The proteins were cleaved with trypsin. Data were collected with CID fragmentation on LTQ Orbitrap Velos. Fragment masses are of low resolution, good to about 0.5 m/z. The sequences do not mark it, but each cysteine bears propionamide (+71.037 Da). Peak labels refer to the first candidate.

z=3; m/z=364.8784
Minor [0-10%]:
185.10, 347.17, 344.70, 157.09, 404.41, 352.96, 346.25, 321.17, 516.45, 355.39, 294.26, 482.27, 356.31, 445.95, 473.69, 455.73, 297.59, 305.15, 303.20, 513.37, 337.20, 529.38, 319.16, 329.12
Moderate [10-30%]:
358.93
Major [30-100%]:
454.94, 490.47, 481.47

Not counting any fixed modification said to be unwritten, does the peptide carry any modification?
The answer is no.

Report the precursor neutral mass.
The m/z less the proton mass (1.00728), all multiplied by 3, is 1091.613 Da.

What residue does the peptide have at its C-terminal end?
Lysine (K)

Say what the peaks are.
404.41 = y6^2+; 454.94 = y7^2+; 490.47 = y8^2+; 185.10 = b2; 481.47 = y8-H2O^2+; 157.09 = a2; 358.93 = precursor-H2O^3+

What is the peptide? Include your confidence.
#1 IATYRPFPK - 99%

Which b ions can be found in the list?
b2.

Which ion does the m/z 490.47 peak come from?
The peak at m/z 490.47 is y8^2+: the last 8 residues (ATYRPFPK), charge 2+.

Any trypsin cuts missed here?
Zero.

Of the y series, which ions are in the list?
y6, y7 and y8.